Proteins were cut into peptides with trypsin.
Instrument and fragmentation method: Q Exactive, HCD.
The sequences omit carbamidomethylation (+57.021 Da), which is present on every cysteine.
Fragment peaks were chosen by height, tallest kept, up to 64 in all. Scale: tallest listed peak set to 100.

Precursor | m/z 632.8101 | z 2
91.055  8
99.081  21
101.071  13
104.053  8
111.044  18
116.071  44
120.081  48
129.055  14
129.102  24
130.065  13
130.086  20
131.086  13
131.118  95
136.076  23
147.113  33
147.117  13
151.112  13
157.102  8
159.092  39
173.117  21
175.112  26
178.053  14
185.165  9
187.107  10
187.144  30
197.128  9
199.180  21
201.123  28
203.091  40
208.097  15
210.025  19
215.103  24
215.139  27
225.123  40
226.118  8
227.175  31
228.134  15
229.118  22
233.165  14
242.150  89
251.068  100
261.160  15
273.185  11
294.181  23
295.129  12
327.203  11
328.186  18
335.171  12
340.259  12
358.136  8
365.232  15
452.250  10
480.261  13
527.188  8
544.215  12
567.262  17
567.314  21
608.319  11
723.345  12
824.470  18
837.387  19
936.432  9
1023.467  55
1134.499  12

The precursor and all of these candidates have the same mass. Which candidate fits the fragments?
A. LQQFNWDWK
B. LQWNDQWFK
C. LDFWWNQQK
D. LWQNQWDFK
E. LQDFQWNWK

B.

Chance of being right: 0.99
Assigned peaks:
ion	m/z
b2	242.150
y7	1023.467
imm F	120.081
b2-NH3	225.123
imm W	159.092
y1	147.113
y1-H2O	129.102
y2	294.181
y1-NH3	130.086
y6	837.387
y8-H2O++	567.262
imm Q	101.071
y3	480.261
y8-NH3	1134.499
y5	723.345
QWND internal	544.215
y4	608.319
NDQ internal	358.136